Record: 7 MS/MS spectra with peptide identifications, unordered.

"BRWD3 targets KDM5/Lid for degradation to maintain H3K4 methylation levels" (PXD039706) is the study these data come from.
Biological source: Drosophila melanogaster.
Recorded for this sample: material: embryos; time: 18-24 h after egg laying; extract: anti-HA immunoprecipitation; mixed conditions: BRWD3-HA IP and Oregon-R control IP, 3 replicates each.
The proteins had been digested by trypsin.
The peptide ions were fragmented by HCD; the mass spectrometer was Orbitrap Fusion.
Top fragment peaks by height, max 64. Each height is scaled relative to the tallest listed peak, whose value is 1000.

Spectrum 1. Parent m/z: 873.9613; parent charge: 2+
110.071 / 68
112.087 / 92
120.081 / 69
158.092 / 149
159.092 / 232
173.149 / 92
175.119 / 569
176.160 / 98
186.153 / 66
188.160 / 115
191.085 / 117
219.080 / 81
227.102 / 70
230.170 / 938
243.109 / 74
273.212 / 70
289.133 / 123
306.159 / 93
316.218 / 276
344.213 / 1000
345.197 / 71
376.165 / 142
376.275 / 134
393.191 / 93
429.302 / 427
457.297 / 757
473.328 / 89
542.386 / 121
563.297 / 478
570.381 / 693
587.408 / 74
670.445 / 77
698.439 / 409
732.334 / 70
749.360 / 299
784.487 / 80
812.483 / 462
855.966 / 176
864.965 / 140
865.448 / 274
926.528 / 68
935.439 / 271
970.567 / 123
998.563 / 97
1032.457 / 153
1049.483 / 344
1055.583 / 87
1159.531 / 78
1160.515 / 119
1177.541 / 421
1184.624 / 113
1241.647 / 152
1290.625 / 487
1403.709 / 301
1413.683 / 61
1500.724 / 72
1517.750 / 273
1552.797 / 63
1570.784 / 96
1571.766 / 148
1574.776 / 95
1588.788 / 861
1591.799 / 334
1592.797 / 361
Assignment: (+229.16)-NLLQNWGEGLSMR, probability 0.99
Modified residues: a TMT 6/10/11-plex tag on the N-terminus | Neutral mass: 1745.908 Da
Peak labels:
110.071 / 68 = unknown
112.087 / 92 = immonium R-NH3
120.081 / 69 = unknown
158.092 / 149 = y1-NH3+
159.092 / 232 = immonium W
173.149 / 92 = unknown
175.119 / 569 = y1+
176.160 / 98 = unknown
186.153 / 66 = unknown
188.160 / 115 = unknown
191.085 / 117 = internal SM-CO
219.080 / 81 = internal SM
227.102 / 70 = unknown
230.170 / 938 = whole tag
243.109 / 74 = internal QN
273.212 / 70 = unknown
289.133 / 123 = y2-NH3+
306.159 / 93 = y2+
316.218 / 276 = a1+
344.213 / 1000 = b1+
345.197 / 71 = unknown
376.165 / 142 = y3-NH3+
376.275 / 134 = unknown
393.191 / 93 = y3+
429.302 / 427 = a2+
457.297 / 757 = b2+
473.328 / 89 = unknown
542.386 / 121 = a3+
563.297 / 478 = y5+
570.381 / 693 = b3+
587.408 / 74 = unknown
670.445 / 77 = a4+
698.439 / 409 = b4+
732.334 / 70 = y7-NH3+
749.360 / 299 = y7+
784.487 / 80 = a5+
812.483 / 462 = b5+
855.966 / 176 = unknown
864.965 / 140 = unknown
865.448 / 274 = precursor-NH3++
926.528 / 68 = unknown
935.439 / 271 = y8+
970.567 / 123 = a6+
998.563 / 97 = b6+
1032.457 / 153 = y9-NH3+
1049.483 / 344 = y9+
1055.583 / 87 = b7+
1159.531 / 78 = y10-H2O+
1160.515 / 119 = y10-NH3+
1177.541 / 421 = y10+
1184.624 / 113 = b8+
1241.647 / 152 = b9+
1290.625 / 487 = y11+
1403.709 / 301 = y12+
1413.683 / 61 = unknown
1500.724 / 72 = unknown
1517.750 / 273 = unknown
1552.797 / 63 = unknown
1570.784 / 96 = unknown
1571.766 / 148 = unknown
1574.776 / 95 = unknown
1588.788 / 861 = unknown
1591.799 / 334 = unknown
1592.797 / 361 = unknown

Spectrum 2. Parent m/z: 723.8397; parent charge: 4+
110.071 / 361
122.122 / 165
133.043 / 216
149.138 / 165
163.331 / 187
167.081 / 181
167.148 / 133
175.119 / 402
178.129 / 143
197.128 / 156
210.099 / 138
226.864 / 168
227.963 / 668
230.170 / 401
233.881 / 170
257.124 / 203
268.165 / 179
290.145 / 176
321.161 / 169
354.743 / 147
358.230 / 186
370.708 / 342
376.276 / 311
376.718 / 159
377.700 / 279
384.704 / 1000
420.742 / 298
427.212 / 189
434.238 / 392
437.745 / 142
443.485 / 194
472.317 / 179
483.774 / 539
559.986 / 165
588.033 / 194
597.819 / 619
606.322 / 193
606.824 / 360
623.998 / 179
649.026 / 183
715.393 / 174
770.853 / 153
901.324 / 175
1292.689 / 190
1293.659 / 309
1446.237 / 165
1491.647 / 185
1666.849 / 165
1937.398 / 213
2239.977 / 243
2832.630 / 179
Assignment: (+229.16)-GAIHC(+57.02)VVSGTPVAQGAEQQC(+57.02)C(+57.02)YDR, probability 0.90
Modified residues: a TMT 6/10/11-plex tag on the N-terminus, carbamidomethylation on C5, carbamidomethylation on C20 and carbamidomethylation on C21 | Neutral mass: 2891.330 Da
Peak labels:
110.071 / 361 = immonium H
122.122 / 165 = unknown
133.043 / 216 = immonium C(cam)
149.138 / 165 = unknown
163.331 / 187 = unknown
167.081 / 181 = unknown
167.148 / 133 = unknown
175.119 / 402 = y1+
178.129 / 143 = unknown
197.128 / 156 = unknown
210.099 / 138 = unknown
226.864 / 168 = unknown
227.963 / 668 = unknown
230.170 / 401 = whole tag
233.881 / 170 = unknown
257.124 / 203 = internal AQG
268.165 / 179 = internal PVA
290.145 / 176 = y2+
321.161 / 169 = unknown
354.743 / 147 = unknown
358.230 / 186 = b2+
370.708 / 342 = unknown
376.276 / 311 = unknown
376.718 / 159 = unknown
377.700 / 279 = unknown
384.704 / 1000 = b5++
420.742 / 298 = unknown
427.212 / 189 = unknown
434.238 / 392 = b6++
437.745 / 142 = unknown
443.485 / 194 = unknown
472.317 / 179 = unknown
483.774 / 539 = b7++
559.986 / 165 = unknown
588.033 / 194 = unknown
597.819 / 619 = unknown
606.322 / 193 = b10++
606.824 / 360 = unknown
623.998 / 179 = unknown
649.026 / 183 = unknown
715.393 / 174 = unknown
770.853 / 153 = unknown
901.324 / 175 = y6+
1292.689 / 190 = unknown
1293.659 / 309 = unknown
1446.237 / 165 = unknown
1491.647 / 185 = unknown
1666.849 / 165 = unknown
1937.398 / 213 = unknown
2239.977 / 243 = unknown
2832.630 / 179 = unknown

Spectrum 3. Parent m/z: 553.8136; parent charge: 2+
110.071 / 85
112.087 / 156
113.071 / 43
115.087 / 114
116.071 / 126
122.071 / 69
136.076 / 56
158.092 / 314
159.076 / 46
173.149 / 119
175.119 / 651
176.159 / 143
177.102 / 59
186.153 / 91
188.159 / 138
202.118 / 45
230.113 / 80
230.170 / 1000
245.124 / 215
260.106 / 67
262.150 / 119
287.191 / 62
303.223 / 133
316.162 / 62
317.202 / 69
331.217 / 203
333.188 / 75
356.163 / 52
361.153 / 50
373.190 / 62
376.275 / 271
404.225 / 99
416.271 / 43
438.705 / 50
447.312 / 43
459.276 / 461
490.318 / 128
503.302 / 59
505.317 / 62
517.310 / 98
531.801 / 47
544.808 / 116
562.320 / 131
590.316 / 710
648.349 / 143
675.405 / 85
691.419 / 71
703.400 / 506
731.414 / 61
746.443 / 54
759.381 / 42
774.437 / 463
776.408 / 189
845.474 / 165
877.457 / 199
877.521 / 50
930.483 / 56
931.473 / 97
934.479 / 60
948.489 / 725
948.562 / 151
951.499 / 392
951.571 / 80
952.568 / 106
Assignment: (+229.16)-TQMLAASR, probability 0.99
Modified residues: a TMT 6/10/11-plex tag on the N-terminus | Neutral mass: 1105.613 Da
Peak labels:
110.071 / 85 = unknown
112.087 / 156 = immonium R-NH3
113.071 / 43 = unknown
115.087 / 114 = unknown
116.071 / 126 = unknown
122.071 / 69 = unknown
136.076 / 56 = unknown
158.092 / 314 = y1-NH3+
159.076 / 46 = internal AS
173.149 / 119 = unknown
175.119 / 651 = y1+
176.159 / 143 = unknown
177.102 / 59 = unknown
186.153 / 91 = unknown
188.159 / 138 = unknown
202.118 / 45 = unknown
230.113 / 80 = internal AAS
230.170 / 1000 = whole tag
245.124 / 215 = y2-NH3+
260.106 / 67 = internal QM
262.150 / 119 = y2+
287.191 / 62 = unknown
303.223 / 133 = a1+
316.162 / 62 = y3-NH3+
317.202 / 69 = unknown
331.217 / 203 = b1+
333.188 / 75 = y3+
356.163 / 52 = unknown
361.153 / 50 = unknown
373.190 / 62 = internal QML
376.275 / 271 = unknown
404.225 / 99 = y4+
416.271 / 43 = unknown
438.705 / 50 = unknown
447.312 / 43 = unknown
459.276 / 461 = b2+
490.318 / 128 = unknown
503.302 / 59 = unknown
505.317 / 62 = unknown
517.310 / 98 = y5+
531.801 / 47 = unknown
544.808 / 116 = precursor-H2O++
562.320 / 131 = a3+
590.316 / 710 = b3+
648.349 / 143 = y6+
675.405 / 85 = a4+
691.419 / 71 = unknown
703.400 / 506 = b4+
731.414 / 61 = unknown
746.443 / 54 = a5+
759.381 / 42 = y7-NH3+
774.437 / 463 = b5+
776.408 / 189 = y7+
845.474 / 165 = b6+
877.457 / 199 = unknown
877.521 / 50 = unknown
930.483 / 56 = unknown
931.473 / 97 = unknown
934.479 / 60 = unknown
948.489 / 725 = unknown
948.562 / 151 = unknown
951.499 / 392 = unknown
951.571 / 80 = unknown
952.568 / 106 = unknown

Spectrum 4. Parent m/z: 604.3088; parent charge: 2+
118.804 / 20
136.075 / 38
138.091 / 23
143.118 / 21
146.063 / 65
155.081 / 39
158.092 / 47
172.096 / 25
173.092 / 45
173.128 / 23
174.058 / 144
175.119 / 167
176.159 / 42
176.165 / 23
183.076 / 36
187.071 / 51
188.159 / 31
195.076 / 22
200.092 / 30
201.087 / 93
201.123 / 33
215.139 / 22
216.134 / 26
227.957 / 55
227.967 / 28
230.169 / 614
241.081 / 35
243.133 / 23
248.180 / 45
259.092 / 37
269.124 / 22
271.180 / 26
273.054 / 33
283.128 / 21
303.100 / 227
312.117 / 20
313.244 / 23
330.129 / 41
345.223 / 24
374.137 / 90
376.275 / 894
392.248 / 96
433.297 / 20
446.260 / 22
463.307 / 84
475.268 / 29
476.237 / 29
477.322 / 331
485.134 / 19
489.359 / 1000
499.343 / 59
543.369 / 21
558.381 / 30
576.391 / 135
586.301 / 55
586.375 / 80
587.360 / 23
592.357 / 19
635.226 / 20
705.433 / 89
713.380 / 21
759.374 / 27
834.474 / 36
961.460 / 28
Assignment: (+42.01)-MEAEEVTK(+229.16), probability 0.99
Modified residues: acetylation on the N-terminus and a TMT 6/10/11-plex tag on K8 | Neutral mass: 1206.603 Da
Peak labels:
118.804 / 20 = unknown
136.075 / 38 = unknown
138.091 / 23 = unknown
143.118 / 21 = unknown
146.063 / 65 = a1+
155.081 / 39 = unknown
158.092 / 47 = unknown
172.096 / 25 = unknown
173.092 / 45 = unknown
173.128 / 23 = unknown
174.058 / 144 = b1+
175.119 / 167 = unknown
176.159 / 42 = unknown
176.165 / 23 = unknown
183.076 / 36 = unknown
187.071 / 51 = unknown
188.159 / 31 = unknown
195.076 / 22 = unknown
200.092 / 30 = unknown
201.087 / 93 = unknown
201.123 / 33 = unknown
215.139 / 22 = unknown
216.134 / 26 = unknown
227.957 / 55 = unknown
227.967 / 28 = unknown
230.169 / 614 = whole tag
241.081 / 35 = unknown
243.133 / 23 = unknown
248.180 / 45 = unknown
259.092 / 37 = unknown
269.124 / 22 = unknown
271.180 / 26 = unknown
273.054 / 33 = unknown
283.128 / 21 = unknown
303.100 / 227 = b2+
312.117 / 20 = internal EAE-H2O
313.244 / 23 = unknown
330.129 / 41 = internal EAE
345.223 / 24 = unknown
374.137 / 90 = b3+
376.275 / 894 = y1+
392.248 / 96 = unknown
433.297 / 20 = unknown
446.260 / 22 = unknown
463.307 / 84 = unknown
475.268 / 29 = unknown
476.237 / 29 = unknown
477.322 / 331 = y2+
485.134 / 19 = unknown
489.359 / 1000 = unknown
499.343 / 59 = unknown
543.369 / 21 = unknown
558.381 / 30 = y3-H2O+
576.391 / 135 = y3+
586.301 / 55 = unknown
586.375 / 80 = unknown
587.360 / 23 = unknown
592.357 / 19 = unknown
635.226 / 20 = unknown
705.433 / 89 = y4+
713.380 / 21 = unknown
759.374 / 27 = unknown
834.474 / 36 = y5+
961.460 / 28 = unknown

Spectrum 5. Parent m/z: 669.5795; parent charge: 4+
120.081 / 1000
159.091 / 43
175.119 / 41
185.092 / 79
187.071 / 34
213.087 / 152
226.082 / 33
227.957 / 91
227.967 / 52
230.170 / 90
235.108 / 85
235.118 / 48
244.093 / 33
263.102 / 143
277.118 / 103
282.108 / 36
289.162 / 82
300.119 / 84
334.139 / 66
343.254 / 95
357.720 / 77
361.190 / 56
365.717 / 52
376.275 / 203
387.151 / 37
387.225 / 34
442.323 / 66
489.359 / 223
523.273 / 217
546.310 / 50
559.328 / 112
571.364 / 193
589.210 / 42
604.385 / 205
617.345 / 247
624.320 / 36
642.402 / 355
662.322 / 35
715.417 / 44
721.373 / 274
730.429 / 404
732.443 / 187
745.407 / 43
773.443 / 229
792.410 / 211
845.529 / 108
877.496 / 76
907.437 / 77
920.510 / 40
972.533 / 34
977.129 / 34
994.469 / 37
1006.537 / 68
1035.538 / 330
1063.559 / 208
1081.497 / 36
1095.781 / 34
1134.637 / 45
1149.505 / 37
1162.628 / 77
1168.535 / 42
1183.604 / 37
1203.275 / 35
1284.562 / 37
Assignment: (+229.16)-LVEAMFDFLPDSSSDAPTPHGGR, probability 0.99
Modified residues: a TMT 6/10/11-plex tag on the N-terminus | Neutral mass: 2674.289 Da
Peak labels:
120.081 / 1000 = immonium F
159.091 / 43 = unknown
175.119 / 41 = y1+
185.092 / 79 = internal PD-CO
187.071 / 34 = internal DA
213.087 / 152 = internal PD
226.082 / 33 = unknown
227.957 / 91 = unknown
227.967 / 52 = unknown
230.170 / 90 = whole tag
235.108 / 85 = internal FD-CO
235.118 / 48 = internal PH
244.093 / 33 = unknown
263.102 / 143 = internal FD
277.118 / 103 = unknown
282.108 / 36 = internal PDS-H2O
289.162 / 82 = y3+
300.119 / 84 = internal PDS
334.139 / 66 = unknown
343.254 / 95 = b1+
357.720 / 77 = unknown
361.190 / 56 = y7++
365.717 / 52 = unknown
376.275 / 203 = unknown
387.151 / 37 = internal PDSS
387.225 / 34 = unknown
442.323 / 66 = b2+
489.359 / 223 = unknown
523.273 / 217 = y5+
546.310 / 50 = unknown
559.328 / 112 = unknown
571.364 / 193 = b3+
589.210 / 42 = internal PDSSSD
604.385 / 205 = unknown
617.345 / 247 = unknown
624.320 / 36 = y6+
642.402 / 355 = b4+
662.322 / 35 = unknown
715.417 / 44 = unknown
721.373 / 274 = y7+
730.429 / 404 = unknown
732.443 / 187 = unknown
745.407 / 43 = unknown
773.443 / 229 = b5+
792.410 / 211 = y8+
845.529 / 108 = unknown
877.496 / 76 = unknown
907.437 / 77 = y9+
920.510 / 40 = b6+
972.533 / 34 = unknown
977.129 / 34 = unknown
994.469 / 37 = y10+
1006.537 / 68 = unknown
1035.538 / 330 = b7+
1063.559 / 208 = unknown
1081.497 / 36 = y11+
1095.781 / 34 = unknown
1134.637 / 45 = unknown
1149.505 / 37 = unknown
1162.628 / 77 = unknown
1168.535 / 42 = y12+
1183.604 / 37 = unknown
1203.275 / 35 = unknown
1284.562 / 37 = unknown

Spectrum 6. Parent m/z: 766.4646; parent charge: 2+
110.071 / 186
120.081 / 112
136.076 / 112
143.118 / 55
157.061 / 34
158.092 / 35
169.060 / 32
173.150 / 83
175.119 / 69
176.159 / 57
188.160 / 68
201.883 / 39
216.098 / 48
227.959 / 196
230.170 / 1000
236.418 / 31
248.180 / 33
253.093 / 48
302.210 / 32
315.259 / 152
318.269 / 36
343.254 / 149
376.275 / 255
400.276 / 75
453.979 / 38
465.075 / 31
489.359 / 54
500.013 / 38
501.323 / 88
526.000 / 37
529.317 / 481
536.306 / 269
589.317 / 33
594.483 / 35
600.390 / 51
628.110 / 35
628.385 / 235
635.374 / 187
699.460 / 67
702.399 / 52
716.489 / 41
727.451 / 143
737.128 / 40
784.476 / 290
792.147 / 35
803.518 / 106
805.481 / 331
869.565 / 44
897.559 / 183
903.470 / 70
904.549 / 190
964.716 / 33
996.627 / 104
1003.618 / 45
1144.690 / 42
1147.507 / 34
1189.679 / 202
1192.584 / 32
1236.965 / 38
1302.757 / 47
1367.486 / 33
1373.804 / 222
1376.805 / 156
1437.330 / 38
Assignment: (+229.16)-IGEVVGIVC(+57.02)K(+229.16), probability 0.99
Modified residues: a TMT 6/10/11-plex tag on the N-terminus, carbamidomethylation on C9 and a TMT 6/10/11-plex tag on K10 | Neutral mass: 1530.915 Da
Peak labels:
110.071 / 186 = unknown
120.081 / 112 = unknown
136.076 / 112 = unknown
143.118 / 55 = unknown
157.061 / 34 = unknown
158.092 / 35 = unknown
169.060 / 32 = unknown
173.150 / 83 = unknown
175.119 / 69 = unknown
176.159 / 57 = unknown
188.160 / 68 = unknown
201.883 / 39 = unknown
216.098 / 48 = unknown
227.959 / 196 = unknown
230.170 / 1000 = whole tag
236.418 / 31 = unknown
248.180 / 33 = unknown
253.093 / 48 = unknown
302.210 / 32 = unknown
315.259 / 152 = a1+
318.269 / 36 = unknown
343.254 / 149 = b1+
376.275 / 255 = y1+
400.276 / 75 = b2+
453.979 / 38 = unknown
465.075 / 31 = unknown
489.359 / 54 = unknown
500.013 / 38 = unknown
501.323 / 88 = a3+
526.000 / 37 = unknown
529.317 / 481 = b3+
536.306 / 269 = y2+
589.317 / 33 = unknown
594.483 / 35 = unknown
600.390 / 51 = a4+
628.110 / 35 = unknown
628.385 / 235 = b4+
635.374 / 187 = y3+
699.460 / 67 = a5+
702.399 / 52 = unknown
716.489 / 41 = unknown
727.451 / 143 = b5+
737.128 / 40 = unknown
784.476 / 290 = b6+
792.147 / 35 = unknown
803.518 / 106 = unknown
805.481 / 331 = y5+
869.565 / 44 = a7+
897.559 / 183 = b7+
903.470 / 70 = unknown
904.549 / 190 = y6+
964.716 / 33 = unknown
996.627 / 104 = b8+
1003.618 / 45 = y7+
1144.690 / 42 = unknown
1147.507 / 34 = unknown
1189.679 / 202 = y9+
1192.584 / 32 = unknown
1236.965 / 38 = unknown
1302.757 / 47 = unknown
1367.486 / 33 = unknown
1373.804 / 222 = unknown
1376.805 / 156 = unknown
1437.330 / 38 = unknown

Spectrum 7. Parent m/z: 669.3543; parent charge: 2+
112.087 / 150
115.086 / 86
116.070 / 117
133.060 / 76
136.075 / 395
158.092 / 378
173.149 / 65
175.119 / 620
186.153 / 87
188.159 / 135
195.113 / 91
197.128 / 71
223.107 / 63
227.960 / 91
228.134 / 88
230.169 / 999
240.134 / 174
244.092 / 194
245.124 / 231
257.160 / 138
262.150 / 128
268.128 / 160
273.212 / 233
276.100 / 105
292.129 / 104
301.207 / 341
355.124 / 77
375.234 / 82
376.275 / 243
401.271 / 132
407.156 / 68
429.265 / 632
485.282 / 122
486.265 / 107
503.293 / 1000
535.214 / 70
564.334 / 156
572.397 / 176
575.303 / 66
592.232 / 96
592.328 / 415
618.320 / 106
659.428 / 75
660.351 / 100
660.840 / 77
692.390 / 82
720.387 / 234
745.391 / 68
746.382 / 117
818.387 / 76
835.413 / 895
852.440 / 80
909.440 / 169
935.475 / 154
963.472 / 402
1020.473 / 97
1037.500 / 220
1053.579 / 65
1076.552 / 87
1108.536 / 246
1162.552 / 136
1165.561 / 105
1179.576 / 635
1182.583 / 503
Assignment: (+229.16)-AQYQDQLSR, probability 0.99
Modified residues: a TMT 6/10/11-plex tag on the N-terminus | Neutral mass: 1336.694 Da
Peak labels:
112.087 / 150 = immonium R-NH3
115.086 / 86 = unknown
116.070 / 117 = unknown
133.060 / 76 = unknown
136.075 / 395 = immonium Y
158.092 / 378 = y1-NH3+
173.149 / 65 = unknown
175.119 / 620 = y1+
186.153 / 87 = unknown
188.159 / 135 = unknown
195.113 / 91 = unknown
197.128 / 71 = unknown
223.107 / 63 = unknown
227.960 / 91 = unknown
228.134 / 88 = unknown
230.169 / 999 = whole tag
240.134 / 174 = unknown
244.092 / 194 = internal QD
245.124 / 231 = y2-NH3+
257.160 / 138 = unknown
262.150 / 128 = y2+
268.128 / 160 = unknown
273.212 / 233 = a1+
276.100 / 105 = unknown
292.129 / 104 = internal QY
301.207 / 341 = b1+
355.124 / 77 = unknown
375.234 / 82 = y3+
376.275 / 243 = unknown
401.271 / 132 = a2+
407.156 / 68 = internal YQD
429.265 / 632 = b2+
485.282 / 122 = y4-H2O+
486.265 / 107 = y4-NH3+
503.293 / 1000 = y4+
535.214 / 70 = internal QYQD
564.334 / 156 = a3+
572.397 / 176 = unknown
575.303 / 66 = b3-NH3+
592.232 / 96 = unknown
592.328 / 415 = b3+
618.320 / 106 = y5+
659.428 / 75 = unknown
660.351 / 100 = precursor-H2O++
660.840 / 77 = precursor-NH3++
692.390 / 82 = a4+
720.387 / 234 = b4+
745.391 / 68 = unknown
746.382 / 117 = y6+
818.387 / 76 = b5-NH3+
835.413 / 895 = b5+
852.440 / 80 = unknown
909.440 / 169 = y7+
935.475 / 154 = a6+
963.472 / 402 = b6+
1020.473 / 97 = y8-NH3+
1037.500 / 220 = y8+
1053.579 / 65 = unknown
1076.552 / 87 = b7+
1108.536 / 246 = unknown
1162.552 / 136 = unknown
1165.561 / 105 = unknown
1179.576 / 635 = unknown
1182.583 / 503 = unknown